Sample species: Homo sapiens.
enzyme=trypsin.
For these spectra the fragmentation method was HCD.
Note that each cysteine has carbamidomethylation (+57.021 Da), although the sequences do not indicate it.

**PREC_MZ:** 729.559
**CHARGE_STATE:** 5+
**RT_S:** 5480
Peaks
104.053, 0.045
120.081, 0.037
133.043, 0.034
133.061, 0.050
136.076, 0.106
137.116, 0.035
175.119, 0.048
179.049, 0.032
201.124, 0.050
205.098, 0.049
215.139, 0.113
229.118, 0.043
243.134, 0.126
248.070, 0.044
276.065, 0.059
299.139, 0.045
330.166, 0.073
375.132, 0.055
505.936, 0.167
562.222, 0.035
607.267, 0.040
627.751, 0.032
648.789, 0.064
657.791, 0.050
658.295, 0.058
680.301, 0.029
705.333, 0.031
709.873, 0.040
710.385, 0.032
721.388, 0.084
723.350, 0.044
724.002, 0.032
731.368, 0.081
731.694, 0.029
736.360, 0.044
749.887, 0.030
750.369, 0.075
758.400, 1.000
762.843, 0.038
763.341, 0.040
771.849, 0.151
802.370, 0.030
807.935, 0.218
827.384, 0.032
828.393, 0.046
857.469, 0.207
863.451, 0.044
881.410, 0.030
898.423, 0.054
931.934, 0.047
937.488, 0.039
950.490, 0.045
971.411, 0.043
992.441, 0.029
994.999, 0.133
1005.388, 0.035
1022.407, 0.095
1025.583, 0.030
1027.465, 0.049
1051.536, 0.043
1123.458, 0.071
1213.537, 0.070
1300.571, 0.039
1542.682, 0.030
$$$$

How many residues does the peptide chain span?
33 residues long.

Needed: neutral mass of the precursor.
Taking the proton mass 1.00728 off the m/z and then multiplying by 5 gives 3642.759 Da.

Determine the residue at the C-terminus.
The residue is arginine (R).

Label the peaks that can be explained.
mz,ion
175.119,y1
709.873,y12++
758.400,y13++
505.936,y13+++
807.935,y14++
857.469,y15++
937.488,y16++
994.999,y17++
1051.536,y18++
243.134,b2
330.166,b3
827.384,b8
898.423,b9
1027.465,b10
1213.537,b12
607.267,b12++
657.791,b13++
1542.682,b15
771.849,b15++
828.393,b16++
749.887,y13-NH3++
648.789,b13-H2O++
705.333,b14-H2O++
762.843,b15-H2O++
215.139,a2
201.124,int(VT)
229.118,int(LD)
248.070,int(N[Deamidated]C-CO)
276.065,int(N[Deamidated]C)
375.132,int(N[Deamidated]CV)
133.043,imm C(cam)
658.295,b13++ 13C
763.341,b15-H2O++ 13C

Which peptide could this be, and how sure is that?
- IESSSSHVAEGETLDLN[Deamidated]CVVPGQAHAQVTWHKR (confidence 99%)

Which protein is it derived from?
Basement membrane-specific heparan sulfate proteoglycan core protein (HSPG2, P98160), residues 2731 to 2763.

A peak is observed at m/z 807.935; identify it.
m/z 807.935 is labelled y14++, which refers to the last 14 residues (VPGQAHAQVTWHKR), charge 2+.